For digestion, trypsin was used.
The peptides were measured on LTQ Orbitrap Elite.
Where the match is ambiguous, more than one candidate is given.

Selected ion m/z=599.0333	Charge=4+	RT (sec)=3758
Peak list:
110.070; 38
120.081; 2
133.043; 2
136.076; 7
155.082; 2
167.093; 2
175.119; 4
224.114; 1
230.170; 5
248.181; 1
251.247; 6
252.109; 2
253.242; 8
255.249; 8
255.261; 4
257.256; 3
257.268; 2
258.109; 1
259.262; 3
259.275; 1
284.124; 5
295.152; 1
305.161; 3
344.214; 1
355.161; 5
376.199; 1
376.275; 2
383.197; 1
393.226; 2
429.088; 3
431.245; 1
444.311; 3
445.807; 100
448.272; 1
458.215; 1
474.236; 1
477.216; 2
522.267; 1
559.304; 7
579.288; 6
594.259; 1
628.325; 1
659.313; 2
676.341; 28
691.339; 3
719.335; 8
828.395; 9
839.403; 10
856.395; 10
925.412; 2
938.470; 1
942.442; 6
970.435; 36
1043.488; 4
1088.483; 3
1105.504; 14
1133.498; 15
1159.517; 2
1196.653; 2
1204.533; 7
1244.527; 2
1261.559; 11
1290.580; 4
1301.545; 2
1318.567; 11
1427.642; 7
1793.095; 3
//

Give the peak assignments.
175.119: y(1) +R, 393.226: y(3) +AF, 522.267: y(4) +E, 579.288: y(5) +G, 676.341: y(6) +P, 839.403: y(7) +Y, 938.470: y(8) +V, 344.214: b(1) +[TMT6plex]-N, 431.245: b(2) +S, 559.304: b(3) +Q, 719.335: b(4) +C[Carbamidomethyl], 856.395: b(5) +H, 970.435: b(6) +N, 1133.498: b(7) +Y, 1204.533: b(8) +A, 1261.559: b(9) +G, 305.161: y(2)-NH3, 376.199: y(3)-NH3, 659.313: y(6)-NH3, 594.259: b(8)-NH3 2+, 1244.527: b(9)-NH3, 1301.545: b(10)-NH3, 691.339: a(4), 828.395: a(5), 942.442: a(6), 1105.504: a(7), 155.082: int PG, 224.114: int HN-CO, 252.109: int HN, 258.109: int GEA, 284.124: int PGE, 355.161: int PGEA, 110.070: H immonium, 120.081: F immonium, 133.043: C(cam) immonium, 136.076: Y immonium, 230.170: intact tag

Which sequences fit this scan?
[TMT6plex]-NSQC[Carbamidomethyl]HNYAGGHVYPGEAFR
Match probability: 99%

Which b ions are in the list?
b1, b2, b3, b4, b5, b6, b7, b8 and b9.

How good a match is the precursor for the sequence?
By calculation the m/z is 599.0315, which means an error of +3.0 ppm.

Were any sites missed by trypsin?
None were missed.

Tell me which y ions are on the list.
y1, y3, y4, y5, y6, y7 and y8.